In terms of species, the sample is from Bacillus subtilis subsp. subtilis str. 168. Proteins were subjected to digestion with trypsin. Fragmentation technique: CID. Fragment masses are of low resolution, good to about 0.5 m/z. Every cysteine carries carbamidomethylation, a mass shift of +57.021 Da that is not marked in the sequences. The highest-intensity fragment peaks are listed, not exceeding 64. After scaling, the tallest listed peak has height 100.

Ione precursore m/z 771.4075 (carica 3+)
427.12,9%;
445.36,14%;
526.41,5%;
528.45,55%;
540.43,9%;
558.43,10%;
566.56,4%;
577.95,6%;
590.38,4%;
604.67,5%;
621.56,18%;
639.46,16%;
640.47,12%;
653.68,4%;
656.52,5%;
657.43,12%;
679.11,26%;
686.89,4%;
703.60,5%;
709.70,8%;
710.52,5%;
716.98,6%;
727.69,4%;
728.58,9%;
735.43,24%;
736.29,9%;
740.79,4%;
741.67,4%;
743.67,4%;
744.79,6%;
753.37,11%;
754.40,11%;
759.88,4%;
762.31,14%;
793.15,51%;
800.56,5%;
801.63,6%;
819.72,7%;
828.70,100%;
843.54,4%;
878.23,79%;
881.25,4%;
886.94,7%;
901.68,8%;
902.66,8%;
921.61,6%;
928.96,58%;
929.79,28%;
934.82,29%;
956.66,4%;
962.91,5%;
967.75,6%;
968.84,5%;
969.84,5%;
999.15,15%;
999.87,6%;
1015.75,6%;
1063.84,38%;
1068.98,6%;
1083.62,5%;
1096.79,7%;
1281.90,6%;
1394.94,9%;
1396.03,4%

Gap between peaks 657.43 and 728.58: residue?
A gap of 71.15 fits alanine (A), residue mass 71.04.

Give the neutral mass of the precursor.
The calculation (m/z − 1.00728) × 3 returns 2311.201 Da.

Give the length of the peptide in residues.
21 amino acid residues.

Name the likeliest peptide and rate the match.
1. SVEELVADLDSVPENIRTAVR (0.99)

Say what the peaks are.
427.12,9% unassigned;
445.36,14% b4;
526.41,5% unassigned;
528.45,55% y9(2+);
540.43,9% b5-H2O;
558.43,10% b5;
566.56,4% unassigned;
577.95,6% y10(2+);
590.38,4% unassigned;
604.67,5% unassigned;
621.56,18% y11(2+);
639.46,16% b6-H2O;
640.47,12% unassigned;
653.68,4% unassigned;
656.52,5% unassigned;
657.43,12% b6;
679.11,26% y12(2+);
686.89,4% unassigned;
703.60,5% unassigned;
709.70,8% unassigned;
710.52,5% unassigned;
716.98,6% unassigned;
727.69,4% unassigned;
728.58,9% b7;
735.43,24% y13(2+);
736.29,9% unassigned;
740.79,4% unassigned;
741.67,4% unassigned;
743.67,4% unassigned;
744.79,6% unassigned;
753.37,11% unassigned;
754.40,11% unassigned;
759.88,4% unassigned;
762.31,14% unassigned;
793.15,51% y14(2+);
800.56,5% unassigned;
801.63,6% unassigned;
819.72,7% unassigned;
828.70,100% y15(2+);
843.54,4% b8;
878.23,79% y16(2+);
881.25,4% unassigned;
886.94,7% unassigned;
901.68,8% unassigned;
902.66,8% unassigned;
921.61,6% unassigned;
928.96,58% unassigned;
929.79,28% unassigned;
934.82,29% y17(2+);
956.66,4% b9;
962.91,5% unassigned;
967.75,6% unassigned;
968.84,5% unassigned;
969.84,5% unassigned;
999.15,15% y18(2+);
999.87,6% unassigned;
1015.75,6% unassigned;
1063.84,38% y19(2+);
1068.98,6% unassigned;
1083.62,5% unassigned;
1096.79,7% unassigned;
1281.90,6% unassigned;
1394.94,9% unassigned;
1396.03,4% unassigned

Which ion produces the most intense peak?
Assignment for m/z 828.70: y15(2+), i.e. the last 15 residues (ADLDSVPENIRTAVR), charge 2+.

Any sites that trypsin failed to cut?
Yes, 1: after R17.

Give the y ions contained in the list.
y9, y10, y11, y12, y13, y14, y15, y16, y17, y18 and y19.